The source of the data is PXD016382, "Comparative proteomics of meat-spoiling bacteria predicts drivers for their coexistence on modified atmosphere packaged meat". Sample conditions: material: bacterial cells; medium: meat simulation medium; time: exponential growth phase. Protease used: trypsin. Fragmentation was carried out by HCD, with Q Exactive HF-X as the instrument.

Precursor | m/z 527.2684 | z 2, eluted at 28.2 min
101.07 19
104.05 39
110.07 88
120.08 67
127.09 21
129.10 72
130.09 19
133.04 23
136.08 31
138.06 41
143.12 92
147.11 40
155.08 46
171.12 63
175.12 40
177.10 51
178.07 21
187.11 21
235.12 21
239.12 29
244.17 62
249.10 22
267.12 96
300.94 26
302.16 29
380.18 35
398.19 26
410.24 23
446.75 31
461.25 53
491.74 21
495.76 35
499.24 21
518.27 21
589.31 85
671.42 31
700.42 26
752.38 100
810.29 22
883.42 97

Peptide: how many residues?
Residues: 9.

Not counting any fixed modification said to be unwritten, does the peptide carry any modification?
No, nothing to report.

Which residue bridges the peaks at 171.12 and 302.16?
The match is methionine (M): gap 131.04, residue mass 131.04.

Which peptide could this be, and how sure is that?
AVMYQGQTR, probability 99%

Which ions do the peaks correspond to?
imm. Q = 101.07 | imm. M = 104.05 | imm. Y = 136.08 | a2 = 143.12 | b2 = 171.12 | y1 = 175.12 | b3 = 302.16 | y4 = 461.25 | parent-H2O++ = 518.27 | y5 = 589.31 | y6 = 752.38 | y7 = 883.42

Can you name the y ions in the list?
y1, y4, y5, y6 and y7.

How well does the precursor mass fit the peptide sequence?
Since the calculated m/z is 527.2609, the error works out to +14.2 ppm.

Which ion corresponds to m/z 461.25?
Ion: y4. m/z: 461.25. Corresponds to the last 4 residues (GQTR), charge 1+.